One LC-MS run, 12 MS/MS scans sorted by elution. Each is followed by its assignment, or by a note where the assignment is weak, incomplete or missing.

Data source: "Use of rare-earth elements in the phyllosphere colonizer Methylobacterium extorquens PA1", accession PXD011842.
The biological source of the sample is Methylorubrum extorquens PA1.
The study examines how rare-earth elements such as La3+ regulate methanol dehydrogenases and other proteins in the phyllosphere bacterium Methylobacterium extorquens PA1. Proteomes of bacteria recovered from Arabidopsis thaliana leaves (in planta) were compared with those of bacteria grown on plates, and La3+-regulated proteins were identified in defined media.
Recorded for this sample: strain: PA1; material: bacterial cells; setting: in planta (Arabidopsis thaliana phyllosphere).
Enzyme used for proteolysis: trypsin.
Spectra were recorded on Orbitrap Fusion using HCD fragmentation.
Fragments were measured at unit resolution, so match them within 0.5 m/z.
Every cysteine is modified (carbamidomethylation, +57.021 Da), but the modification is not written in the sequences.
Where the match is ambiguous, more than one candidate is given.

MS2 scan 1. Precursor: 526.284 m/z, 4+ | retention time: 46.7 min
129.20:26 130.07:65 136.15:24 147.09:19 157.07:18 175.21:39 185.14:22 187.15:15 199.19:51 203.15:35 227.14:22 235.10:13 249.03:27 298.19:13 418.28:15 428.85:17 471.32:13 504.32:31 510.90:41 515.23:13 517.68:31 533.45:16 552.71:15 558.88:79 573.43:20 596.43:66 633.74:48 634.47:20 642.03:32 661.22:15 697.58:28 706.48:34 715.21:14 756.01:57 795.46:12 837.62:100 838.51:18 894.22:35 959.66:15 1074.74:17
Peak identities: 147.09 (y1 +K), 418.28 (y4 +GTL), 533.45 (y5 +D), 661.22 (y6 +K), 959.66 (y9 +GQI), 1074.74 (y10 +N(deam)), 573.43 (y11++ +A), 642.03 (y12++ +H), 706.48 (y13++ +E), 756.01 (y14++ +V), 504.32 (y14+++), 837.62 (y15++ +Y), 558.88 (y15+++), 894.22 (y16++ +L), 596.43 (y16+++), 203.15 (b2 +TT), 129.20 (y1-H2O), 697.58 (y13-H2O++), 185.14 (b2-H2O), 298.19 (b3-H2O), 175.21 (a2), 471.32 (y9-H2O++ or y13+++), 515.23 (b9++ or y5-H2O), 136.15 (imm. Y)
Potential peptides: {"TTLLYVEHAN(deam)GQIKDGTLK": "very likely"}

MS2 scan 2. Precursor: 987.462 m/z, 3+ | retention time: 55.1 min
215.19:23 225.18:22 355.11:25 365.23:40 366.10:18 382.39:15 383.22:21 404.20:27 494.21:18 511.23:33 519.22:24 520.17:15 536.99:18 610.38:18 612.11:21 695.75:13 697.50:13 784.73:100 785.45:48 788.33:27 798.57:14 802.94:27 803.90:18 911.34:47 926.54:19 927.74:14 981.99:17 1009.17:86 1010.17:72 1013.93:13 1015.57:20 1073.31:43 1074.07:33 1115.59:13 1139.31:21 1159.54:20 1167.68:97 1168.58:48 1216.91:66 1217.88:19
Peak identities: 404.20 (y4), 519.22 (y5 +D), 788.33 (y8 +GPN(deam)), 802.94 (y15++), 911.34 (y17++ +SE), 1009.17 (y19++ +PV), 1073.31 (y21++ +GA), 1216.91 (y24++ +VGM), 784.73 (b16++), 1115.59 (b22++), 225.18 (b2-H2O), 383.22 (b4-H2O), 511.23 (b5-H2O), 610.38 (b6-H2O), 926.54 (b10-H2O), 1013.93 (b20-H2O++), 215.19 (a2 or y2-NH3)
Potential peptides: {"ELGTQVGMGAPVSEPDYGQQKGPN(deam)DTAGR": "very likely"}

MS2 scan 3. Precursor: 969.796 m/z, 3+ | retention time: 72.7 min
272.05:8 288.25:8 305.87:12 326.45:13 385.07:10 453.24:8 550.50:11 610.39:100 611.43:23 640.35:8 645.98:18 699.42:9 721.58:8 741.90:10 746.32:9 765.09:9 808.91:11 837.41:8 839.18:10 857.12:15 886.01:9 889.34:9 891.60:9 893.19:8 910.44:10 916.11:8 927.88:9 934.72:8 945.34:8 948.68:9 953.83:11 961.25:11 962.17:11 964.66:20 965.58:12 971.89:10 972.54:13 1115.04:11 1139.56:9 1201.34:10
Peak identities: 288.25 (y2 +LR), 610.39 (y5 +PPQ), 305.87 (y5++), 837.41 (y7 +QV), 839.18 (y16++), 953.83 (y18++ +DD), 971.89 (b19++), 611.43 (y5 isotope)
Potential peptides: {"(carb)-VKLDNSADDDDDSAGGPNLQQVPPQLR": "long shot"}

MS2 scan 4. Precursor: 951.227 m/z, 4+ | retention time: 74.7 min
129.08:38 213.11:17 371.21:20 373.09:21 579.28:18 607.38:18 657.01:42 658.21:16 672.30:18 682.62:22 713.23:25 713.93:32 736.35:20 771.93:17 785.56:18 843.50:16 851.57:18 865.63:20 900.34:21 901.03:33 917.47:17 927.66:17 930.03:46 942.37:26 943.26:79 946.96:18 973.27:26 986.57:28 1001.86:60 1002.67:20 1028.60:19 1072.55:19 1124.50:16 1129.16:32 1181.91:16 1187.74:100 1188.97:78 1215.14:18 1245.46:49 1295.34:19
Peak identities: 917.47 (y8), 973.27 (y19++), 1001.86 (y20++ +G), 1245.46 (y24++), 371.21 (b3 +IKE), 579.28 (b11++), 607.38 (b12++ +G), 657.01 (b13++ +V), 129.08 (y1-H2O), 986.57 (y9-H2O), 1129.16 (b22-H2O++), 900.34 (b17++ or y8-NH3), 1187.74 (y35+++ or y11-NH3)
Potential peptides: {"IKEISRGEGADGVIDCVGMEASAGHGLSSVISTLQEK as its M+1 isotope": "very likely"}

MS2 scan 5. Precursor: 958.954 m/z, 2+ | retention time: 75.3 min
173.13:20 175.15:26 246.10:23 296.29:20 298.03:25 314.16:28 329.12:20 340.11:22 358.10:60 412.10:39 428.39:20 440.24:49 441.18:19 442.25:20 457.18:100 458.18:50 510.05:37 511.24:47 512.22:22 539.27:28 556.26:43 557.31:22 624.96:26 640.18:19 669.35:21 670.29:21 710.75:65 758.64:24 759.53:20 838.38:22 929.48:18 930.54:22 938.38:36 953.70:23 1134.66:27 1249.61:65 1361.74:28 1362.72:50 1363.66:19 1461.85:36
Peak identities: 175.15 (y1 +R), 929.48 (y8), 624.96 (y11++ +N(deam)GF), 1361.74 (y12 +L), 173.13 (b2 +DG), 358.10 (b4 +AN), 457.18 (b5 +V), 556.26 (b6 +V), 669.35 (b7 +L), 340.11 (b4-H2O), 440.24 (b5-NH3), 539.27 (b6-NH3), 441.18 (b5-NH3 isotope)
Potential peptides: {"DGANVVLN(deam)GFGNPEDIER": "toss-up", "DGANVVLNGFGN(deam)PEDIER": "long shot"}
Same sequence; the site is what is uncertain.

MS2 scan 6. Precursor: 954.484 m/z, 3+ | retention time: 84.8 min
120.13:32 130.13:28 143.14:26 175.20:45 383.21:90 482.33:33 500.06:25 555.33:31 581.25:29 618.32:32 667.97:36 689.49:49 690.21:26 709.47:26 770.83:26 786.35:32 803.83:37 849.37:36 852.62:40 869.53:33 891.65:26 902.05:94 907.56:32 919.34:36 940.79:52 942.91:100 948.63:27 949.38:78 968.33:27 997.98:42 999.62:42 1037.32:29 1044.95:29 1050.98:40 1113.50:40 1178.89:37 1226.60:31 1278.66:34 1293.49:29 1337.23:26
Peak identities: 175.20 (y1 +R), 383.21 (y3 +AH), 482.33 (y4 +V), 581.25 (y5 +V), 709.47 (y6 +Q), 869.53 (y7 +C), 1178.89 (y21++), 786.35 (y21+++), 907.56 (y24+++ +FTD), 143.14 (b1 +(carb)-V), 999.62 (b9), 689.49 (b13-H2O++), 948.63 (precursor-H2O+++), 120.13 (imm. F)
Potential peptides: {"(carb)-VFTDAGEHVPVTVLQIDQCQVVAHR": "long shot"}

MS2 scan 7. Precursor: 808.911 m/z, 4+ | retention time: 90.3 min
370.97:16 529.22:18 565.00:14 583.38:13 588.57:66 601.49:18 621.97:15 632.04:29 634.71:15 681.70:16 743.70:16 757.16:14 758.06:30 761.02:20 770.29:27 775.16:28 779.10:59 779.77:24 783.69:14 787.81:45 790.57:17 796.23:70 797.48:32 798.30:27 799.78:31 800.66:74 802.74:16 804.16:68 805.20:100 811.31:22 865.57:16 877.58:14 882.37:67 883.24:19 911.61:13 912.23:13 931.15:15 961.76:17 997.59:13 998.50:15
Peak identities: nothing assigned
Potential peptides: unknown

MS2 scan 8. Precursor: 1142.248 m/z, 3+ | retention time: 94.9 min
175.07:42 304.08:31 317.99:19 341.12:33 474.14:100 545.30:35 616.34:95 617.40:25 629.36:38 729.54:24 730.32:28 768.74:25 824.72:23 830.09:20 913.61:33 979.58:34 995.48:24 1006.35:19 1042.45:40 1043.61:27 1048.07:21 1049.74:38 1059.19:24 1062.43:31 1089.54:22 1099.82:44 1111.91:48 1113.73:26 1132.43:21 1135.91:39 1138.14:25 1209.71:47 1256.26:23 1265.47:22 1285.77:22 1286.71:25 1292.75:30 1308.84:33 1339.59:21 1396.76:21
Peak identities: 175.07 (y1 +R), 304.08 (y2 +E), 474.14 (y4 +AV), 545.30 (y5 +A), 616.34 (y6 +A), 729.54 (y7 +I), 913.61 (y9 +AL), 1042.45 (y10 +E), 1113.73 (y11 +A), 1285.77 (y13 +GD), 629.36 (b6), 1209.71 (b11), 1308.84 (b12 +V), 1006.35 (b19++), 1256.26 (b24++), 1396.76 (y14-NH3), 1089.54 (b21-H2O++), 1339.59 (b26-NH3++ or b26-H2O++), 1135.91 (precursor-H2O+++), 617.40 (y6 isotope), 1043.61 (y10 isotope)
Potential peptides: {"VTADLEPDRVLVQTGDVSDQGDAEALIAAAVER as its M+1 isotope": "very likely"}

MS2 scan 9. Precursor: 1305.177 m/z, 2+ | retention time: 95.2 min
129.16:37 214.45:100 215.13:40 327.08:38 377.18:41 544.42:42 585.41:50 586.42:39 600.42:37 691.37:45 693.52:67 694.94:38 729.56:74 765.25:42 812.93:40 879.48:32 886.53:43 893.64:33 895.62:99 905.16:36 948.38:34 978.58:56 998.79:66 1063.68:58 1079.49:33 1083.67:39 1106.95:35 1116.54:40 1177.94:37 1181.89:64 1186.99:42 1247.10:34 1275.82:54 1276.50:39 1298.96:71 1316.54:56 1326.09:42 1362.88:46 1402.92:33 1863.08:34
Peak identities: 693.52 (y6), 895.62 (y8 +N(deam)S), 1079.49 (y10 +AL), 1275.82 (y12 +PV), 1863.08 (y19), 214.45 (b2 +NV), 327.08 (b3 +L), 948.38 (b10), 129.16 (y1-H2O), 729.56 (b7-H2O)
Potential peptides: {"NVLTYGVGGSLDSAPVALN(deam)STANFLK": "toss-up", "NVLTYGVGGSLDSAPVALNSTAN(deam)FLK": "long shot"}
Same sequence; the site is what is uncertain.

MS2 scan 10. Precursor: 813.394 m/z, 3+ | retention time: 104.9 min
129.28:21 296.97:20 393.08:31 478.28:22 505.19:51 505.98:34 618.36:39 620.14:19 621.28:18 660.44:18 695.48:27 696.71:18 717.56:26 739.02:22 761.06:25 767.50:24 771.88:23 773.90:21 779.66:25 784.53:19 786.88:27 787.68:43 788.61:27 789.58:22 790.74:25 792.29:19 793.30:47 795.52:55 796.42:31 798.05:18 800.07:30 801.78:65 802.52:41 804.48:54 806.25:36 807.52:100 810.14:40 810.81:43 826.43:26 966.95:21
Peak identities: 505.19 (y5), 618.36 (y6 +L), 717.56 (y7 +V), 393.08 (b3 +YDN), 478.28 (a4), 660.44 (b6 or b13-H2O++), 966.95 (b19++ or y20++)
Potential peptides: {"YDNLPGFADASADLAQAVLSEGGR as its M+1 isotope": "very likely"}

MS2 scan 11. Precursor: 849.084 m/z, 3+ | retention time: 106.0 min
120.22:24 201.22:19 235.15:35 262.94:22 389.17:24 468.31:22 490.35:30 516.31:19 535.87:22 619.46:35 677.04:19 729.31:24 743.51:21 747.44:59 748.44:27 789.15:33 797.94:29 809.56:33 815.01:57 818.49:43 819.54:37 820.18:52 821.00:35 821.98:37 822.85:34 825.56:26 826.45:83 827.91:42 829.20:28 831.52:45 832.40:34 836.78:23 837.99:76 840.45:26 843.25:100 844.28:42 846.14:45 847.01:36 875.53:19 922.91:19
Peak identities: 389.17 (y3 +TLR), 490.35 (y4 +T), 619.46 (y5 +E), 747.44 (y6 +Q), 818.49 (y7 +A), 262.94 (b2 +DF), 235.15 (a2), 729.31 (y6-H2O or y14-H2O++), 120.22 (imm. F), 748.44 (y6 isotope)
Potential peptides: {"DFFGTATTVEGIGMAEVAQETTLR as its M+1 isotope": "very likely"}

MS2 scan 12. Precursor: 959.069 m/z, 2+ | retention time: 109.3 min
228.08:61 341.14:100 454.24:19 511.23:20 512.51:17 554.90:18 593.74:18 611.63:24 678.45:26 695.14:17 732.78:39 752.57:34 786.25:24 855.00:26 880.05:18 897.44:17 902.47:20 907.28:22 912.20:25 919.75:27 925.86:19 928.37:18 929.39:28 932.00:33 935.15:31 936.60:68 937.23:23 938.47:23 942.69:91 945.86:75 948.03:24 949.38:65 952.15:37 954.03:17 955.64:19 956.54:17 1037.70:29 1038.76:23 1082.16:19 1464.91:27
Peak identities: 1037.70 (y11), 732.78 (y16++), 228.08 (b2 +(carb)-IA), 341.14 (b3 +L), 454.24 (b4 +I), 511.23 (b5 +G), 1038.76 (y11 isotope)
Potential peptides: {"(carb)-IALIGAGQIGGTLAHLAGLK": "toss-up"}